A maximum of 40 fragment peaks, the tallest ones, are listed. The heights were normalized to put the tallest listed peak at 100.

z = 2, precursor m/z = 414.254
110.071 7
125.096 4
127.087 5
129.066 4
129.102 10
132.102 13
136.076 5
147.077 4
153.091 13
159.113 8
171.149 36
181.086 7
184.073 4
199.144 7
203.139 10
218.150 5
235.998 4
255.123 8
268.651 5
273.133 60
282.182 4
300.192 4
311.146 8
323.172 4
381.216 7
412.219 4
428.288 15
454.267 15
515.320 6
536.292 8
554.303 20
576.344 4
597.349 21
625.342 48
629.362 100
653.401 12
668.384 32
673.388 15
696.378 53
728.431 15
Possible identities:
#1 VVGGSPLAK [very strong, 99%]
Monoisotopic mass: 826.4913 Da | Intensity explained: 32% | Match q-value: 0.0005 | Order taken from the database: P6-L7, A8-K9
Peak identities:
129.102 → y1-H2O
171.149 → a2
199.144 → b2
218.150 → y2
282.182 → internal PLA
428.288 → y4
515.320 → y5
629.362 → y7
728.431 → y8

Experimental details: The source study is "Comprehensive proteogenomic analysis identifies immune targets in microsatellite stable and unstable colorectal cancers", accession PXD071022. Organism: Homo sapiens. Conditions of this sample: material: primary tumor tissue (colon); clinical group: gastrointestinal stromal tumor; extract: HLA class I peptides (W6/32 immunoprecipitation). Data were acquired on peptides that had not been treated with a protease. Instrument of acquisition: Orbitrap Ascend.